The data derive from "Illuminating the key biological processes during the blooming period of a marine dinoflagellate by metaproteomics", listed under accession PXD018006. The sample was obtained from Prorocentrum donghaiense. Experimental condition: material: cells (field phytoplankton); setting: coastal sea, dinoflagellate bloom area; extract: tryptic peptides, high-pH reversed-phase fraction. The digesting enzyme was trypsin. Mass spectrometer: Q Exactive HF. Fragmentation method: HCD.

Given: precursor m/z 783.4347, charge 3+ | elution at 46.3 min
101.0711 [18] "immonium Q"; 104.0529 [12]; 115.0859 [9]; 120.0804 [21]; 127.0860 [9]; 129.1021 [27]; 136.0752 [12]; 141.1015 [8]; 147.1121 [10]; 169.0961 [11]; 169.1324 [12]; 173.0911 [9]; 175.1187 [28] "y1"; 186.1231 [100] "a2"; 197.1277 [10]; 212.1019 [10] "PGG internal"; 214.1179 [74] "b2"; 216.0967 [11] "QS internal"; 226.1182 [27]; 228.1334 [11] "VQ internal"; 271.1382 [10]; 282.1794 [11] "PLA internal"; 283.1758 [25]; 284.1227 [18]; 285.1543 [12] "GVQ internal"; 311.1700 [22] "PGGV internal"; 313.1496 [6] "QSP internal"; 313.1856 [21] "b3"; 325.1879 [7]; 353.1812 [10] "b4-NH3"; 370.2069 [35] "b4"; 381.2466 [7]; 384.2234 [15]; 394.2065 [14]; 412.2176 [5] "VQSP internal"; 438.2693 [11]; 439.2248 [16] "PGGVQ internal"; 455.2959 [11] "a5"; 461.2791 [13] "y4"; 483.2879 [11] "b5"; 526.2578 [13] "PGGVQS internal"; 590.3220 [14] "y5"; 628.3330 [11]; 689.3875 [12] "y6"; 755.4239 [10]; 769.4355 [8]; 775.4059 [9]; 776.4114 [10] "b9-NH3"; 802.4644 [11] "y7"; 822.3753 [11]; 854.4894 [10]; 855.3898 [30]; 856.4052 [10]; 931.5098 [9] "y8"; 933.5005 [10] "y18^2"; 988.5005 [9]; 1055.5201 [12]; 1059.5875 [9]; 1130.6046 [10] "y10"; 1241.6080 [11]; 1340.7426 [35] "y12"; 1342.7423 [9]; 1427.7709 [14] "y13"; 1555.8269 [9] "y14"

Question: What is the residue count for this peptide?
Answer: The peptide is 23 residues long.

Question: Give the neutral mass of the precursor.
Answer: 2347.282 Da, calculated as (m/z − 1.00728) × 3.

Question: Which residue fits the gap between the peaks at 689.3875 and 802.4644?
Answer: Measured gap 113.0769 versus residue mass 113.0841: a match to leucine or isoleucine (L/I).

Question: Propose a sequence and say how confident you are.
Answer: NVVGLPGGVQSPLAQELVEASKR [almost certain, 99%]

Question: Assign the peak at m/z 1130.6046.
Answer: m/z 1130.6046 is assigned as y10, that is, the last 10 residues (AQELVEASKR), charge 1+.

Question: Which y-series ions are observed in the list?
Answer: y1, y4, y5, y6, y7, y8, y10, y12, y13, y14 and y18.

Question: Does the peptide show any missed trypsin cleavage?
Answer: Yes, 1: after K22.

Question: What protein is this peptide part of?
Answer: peptide-methionine (S)-S-oxide reductase (PCOR1329_LOCUS49941, A0ABN9UMN6, Prorocentrum cordatum), residues 190 to 212.